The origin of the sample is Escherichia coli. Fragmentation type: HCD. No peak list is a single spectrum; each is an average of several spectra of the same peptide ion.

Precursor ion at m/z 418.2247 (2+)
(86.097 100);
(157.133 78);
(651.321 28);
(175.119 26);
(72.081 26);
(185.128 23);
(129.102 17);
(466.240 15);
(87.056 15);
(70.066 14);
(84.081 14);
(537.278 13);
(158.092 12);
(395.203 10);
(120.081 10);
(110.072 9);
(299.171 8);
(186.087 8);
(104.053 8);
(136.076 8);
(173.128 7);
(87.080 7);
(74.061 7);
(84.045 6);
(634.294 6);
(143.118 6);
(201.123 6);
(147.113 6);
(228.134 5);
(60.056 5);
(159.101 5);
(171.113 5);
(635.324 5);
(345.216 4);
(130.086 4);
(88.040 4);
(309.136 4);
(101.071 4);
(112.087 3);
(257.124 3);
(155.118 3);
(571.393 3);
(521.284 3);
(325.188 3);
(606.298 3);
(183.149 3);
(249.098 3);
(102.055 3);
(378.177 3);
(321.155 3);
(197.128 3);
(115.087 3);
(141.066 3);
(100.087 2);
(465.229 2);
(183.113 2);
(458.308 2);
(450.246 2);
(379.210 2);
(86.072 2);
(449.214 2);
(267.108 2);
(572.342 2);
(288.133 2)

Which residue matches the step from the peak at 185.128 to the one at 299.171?
Gap: 114.043 | Match: asparagine (N) | Residue mass: 114.043

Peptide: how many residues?
Peptide length = 8 residues.

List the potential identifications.
ALNAAGF[Oxidation]R
ID confidence: secure, 99%

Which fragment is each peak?
L/I immonium = 86.097 | N immonium = 87.056 | R-NH3 immonium = 112.087 | F immonium = 120.081 | a2 = 157.133 | y1-NH3 = 158.092 | y1 = 175.119 | b2 = 185.128 | int. NA = 186.087 | int. LN = 228.134 | int. NAA = 257.124 | b3 = 299.171 | y2-NH3 = 321.155 | y3-NH3 = 378.177 | y3 = 395.203 | y4-NH3 = 449.214 | y4 = 466.240 | y5 = 537.278 | y6-NH3 = 634.294 | y6 = 651.321